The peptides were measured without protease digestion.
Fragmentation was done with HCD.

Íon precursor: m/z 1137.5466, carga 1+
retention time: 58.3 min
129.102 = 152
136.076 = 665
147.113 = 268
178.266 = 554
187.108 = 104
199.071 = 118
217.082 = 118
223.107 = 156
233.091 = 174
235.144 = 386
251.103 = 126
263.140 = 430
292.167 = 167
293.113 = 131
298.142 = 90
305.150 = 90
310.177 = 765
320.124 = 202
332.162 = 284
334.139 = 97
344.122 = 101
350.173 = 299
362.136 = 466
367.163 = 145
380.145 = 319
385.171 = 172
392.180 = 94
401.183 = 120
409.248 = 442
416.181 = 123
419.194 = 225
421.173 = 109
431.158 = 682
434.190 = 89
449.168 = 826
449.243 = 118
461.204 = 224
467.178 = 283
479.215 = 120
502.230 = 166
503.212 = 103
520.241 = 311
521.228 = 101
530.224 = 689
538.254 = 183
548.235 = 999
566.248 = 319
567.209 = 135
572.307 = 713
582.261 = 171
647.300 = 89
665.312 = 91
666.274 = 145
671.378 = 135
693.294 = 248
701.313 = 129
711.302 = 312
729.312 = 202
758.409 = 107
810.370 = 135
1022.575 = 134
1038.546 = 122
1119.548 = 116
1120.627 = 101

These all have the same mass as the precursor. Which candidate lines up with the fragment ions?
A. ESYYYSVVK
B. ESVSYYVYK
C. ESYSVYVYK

ESYSVYVYK, option C. Per candidate, the matched b and y ions number 4 for A, 7 for B and 11 for C.

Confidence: 0.99
Peak labels: b5-H2O = 548.235, b4-H2O = 449.168, y2 = 310.177, y4 = 572.307, immonium Y = 136.076, y3 = 409.248, internal VY = 263.140, internal VY-CO = 235.144, b3 = 380.145, b5 = 566.248, b6-H2O = 711.302, internal YSV = 350.173, internal YSV-H2O = 332.162, b4 = 467.178, y1 = 147.113, b6 = 729.312, a5 = 538.254, internal SY-H2O = 233.091, y2-H2O = 292.167, internal SY-CO = 223.107, y1-H2O = 129.102, y5 = 671.378, b7-H2O = 810.370, a6 = 701.313, internal SY = 251.103, b2 = 217.082, internal SVYV = 449.243, parent-H2O = 1119.548, y6 = 758.409, internal SV = 187.108